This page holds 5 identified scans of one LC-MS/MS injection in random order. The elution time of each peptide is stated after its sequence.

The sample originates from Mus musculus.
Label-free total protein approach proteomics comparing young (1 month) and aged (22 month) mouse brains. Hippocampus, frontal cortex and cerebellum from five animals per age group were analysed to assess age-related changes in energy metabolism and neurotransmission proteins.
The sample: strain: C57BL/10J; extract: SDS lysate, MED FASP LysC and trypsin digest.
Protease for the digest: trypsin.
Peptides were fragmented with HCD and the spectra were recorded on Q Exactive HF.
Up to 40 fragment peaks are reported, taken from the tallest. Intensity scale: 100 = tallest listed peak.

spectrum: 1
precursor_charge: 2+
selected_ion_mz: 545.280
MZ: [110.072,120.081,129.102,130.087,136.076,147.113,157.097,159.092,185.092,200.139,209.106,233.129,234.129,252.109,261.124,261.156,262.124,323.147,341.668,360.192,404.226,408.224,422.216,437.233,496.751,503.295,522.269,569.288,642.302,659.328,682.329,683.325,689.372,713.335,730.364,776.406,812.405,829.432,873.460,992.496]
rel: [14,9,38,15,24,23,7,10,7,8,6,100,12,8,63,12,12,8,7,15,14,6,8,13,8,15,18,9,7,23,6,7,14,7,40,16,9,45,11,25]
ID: PYVAHNFNK
Confidence: high
Assignments:
- 147.113: y_1
- 261.156: y_2
- 408.224: y_3
- 522.269: y_4
- 659.328: y_5
- 730.364: y_6
- 829.432: y_7
- 992.496: y_8
- 496.751: y_8++
- 261.124: b_2
- 360.192: b_3
- 682.329: b_6
- 341.668: b_6++
- 129.102: y_1-H2O
- 130.087: y_1-NH3
- 642.302: y_5-NH3
- 713.335: y_6-NH3
- 812.405: y_7-NH3
- 233.129: a_2
- 252.109: HN internal
- 323.147: AHN internal
- 422.216: VAHN internal
- 110.072: imm(H)
- 120.081: imm(F)
- 136.076: imm(Y)
- 234.129: a_2 isotope
RT (min): 42.3

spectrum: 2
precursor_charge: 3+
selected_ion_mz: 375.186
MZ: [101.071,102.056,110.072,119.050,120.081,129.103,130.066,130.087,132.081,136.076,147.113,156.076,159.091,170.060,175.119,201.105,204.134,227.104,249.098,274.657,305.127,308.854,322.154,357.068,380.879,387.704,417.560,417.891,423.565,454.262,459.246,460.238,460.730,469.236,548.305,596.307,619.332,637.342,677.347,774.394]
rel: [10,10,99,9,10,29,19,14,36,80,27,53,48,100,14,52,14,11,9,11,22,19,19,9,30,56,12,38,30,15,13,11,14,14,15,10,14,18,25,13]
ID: WYPEVRHH
Confidence: high
Assignments:
- 156.076: y_1
- 548.305: y_4
- 274.657: y_4++
- 677.347: y_5
- 774.394: y_6
- 387.704: y_6++
- 469.236: y_7++
- 322.154: a_2
- 227.104: PE internal
- 619.332: PEVRH internal
- 102.056: imm(E)
- 110.072: imm(H)
- 136.076: imm(Y)
- 159.091: imm(W)
RT (min): 29.9

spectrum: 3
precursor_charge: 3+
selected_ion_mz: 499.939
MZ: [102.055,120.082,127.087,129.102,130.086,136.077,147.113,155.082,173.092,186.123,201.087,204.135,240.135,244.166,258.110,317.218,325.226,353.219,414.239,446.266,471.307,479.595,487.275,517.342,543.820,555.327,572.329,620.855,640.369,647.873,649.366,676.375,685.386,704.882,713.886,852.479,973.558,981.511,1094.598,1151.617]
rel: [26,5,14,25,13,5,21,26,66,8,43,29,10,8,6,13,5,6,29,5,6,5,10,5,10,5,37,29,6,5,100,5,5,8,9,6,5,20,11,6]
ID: AEGPGLNRTGVELGK
Confidence: high
Assignments:
- 147.113: y_1
- 204.135: y_2
- 317.218: y_3
- 446.266: y_4
- 487.275: y_9++
- 543.820: y_10++
- 572.329: y_11++
- 620.855: y_12++
- 414.239: y_12+++
- 649.366: y_13++
- 713.886: y_14++
- 201.087: b_2
- 258.110: b_3
- 129.102: y_1-H2O
- 130.086: y_1-NH3
- 186.123: y_2-H2O
- 685.386: y_7-H2O
- 704.882: y_14-H2O++
- 173.092: a_2
- 127.087: GP-CO internal
- 155.082: GP internal
- 102.055: imm(E)
RT (min): 45.8

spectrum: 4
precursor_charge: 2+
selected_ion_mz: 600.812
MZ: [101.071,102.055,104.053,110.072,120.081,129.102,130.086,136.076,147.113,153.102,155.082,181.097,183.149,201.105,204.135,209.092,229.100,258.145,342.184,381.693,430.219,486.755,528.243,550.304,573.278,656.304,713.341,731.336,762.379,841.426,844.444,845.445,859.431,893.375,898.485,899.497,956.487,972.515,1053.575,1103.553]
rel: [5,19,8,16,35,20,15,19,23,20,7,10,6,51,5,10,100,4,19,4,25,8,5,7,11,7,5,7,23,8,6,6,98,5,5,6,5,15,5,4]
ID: PMLPPDAFQGK
Confidence: high
Assignments:
- 147.113: y_1
- 204.135: y_2
- 550.304: y_5
- 762.379: y_7
- 381.693: y_7++
- 859.431: y_8
- 430.219: y_8++
- 972.515: y_9
- 1103.553: y_10
- 229.100: b_2
- 342.184: b_3
- 129.102: y_1-H2O
- 130.086: y_1-NH3
- 841.426: y_8-H2O
- 201.105: a_2
- 528.243: PPDAF internal
- 656.304: PPDAFQ internal
- 101.071: imm(Q)
- 104.053: imm(M)
- 120.081: imm(F)
RT (min): 68.5

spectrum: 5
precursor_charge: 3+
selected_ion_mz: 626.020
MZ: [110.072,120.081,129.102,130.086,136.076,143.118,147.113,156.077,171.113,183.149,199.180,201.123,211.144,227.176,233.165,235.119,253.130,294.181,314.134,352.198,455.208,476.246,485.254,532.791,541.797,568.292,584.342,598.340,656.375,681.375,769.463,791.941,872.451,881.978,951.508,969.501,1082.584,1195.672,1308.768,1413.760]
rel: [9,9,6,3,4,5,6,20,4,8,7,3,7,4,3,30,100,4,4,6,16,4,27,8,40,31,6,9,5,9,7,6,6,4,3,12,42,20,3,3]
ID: LPTLRSTPTDLILCVPH
Confidence: high
Assignments:
- 156.077: y_1
- 253.130: y_2
- 352.198: y_3
- 455.208: y_4
- 568.292: y_5
- 681.375: y_6
- 881.978: y_16++
- 211.144: b_2
- 769.463: b_7
- 1082.584: b_10
- 541.797: b_10++
- 1195.672: b_11
- 598.340: b_11++
- 235.119: y_2-H2O
- 294.181: b_3-H2O
- 532.791: b_10-H2O++
- 183.149: a_2
- 199.180: LI-CO internal
- 227.176: LI internal
- 314.134: PTD internal
- 656.375: PTLRST internal
- 110.072: imm(H)
RT (min): 102.8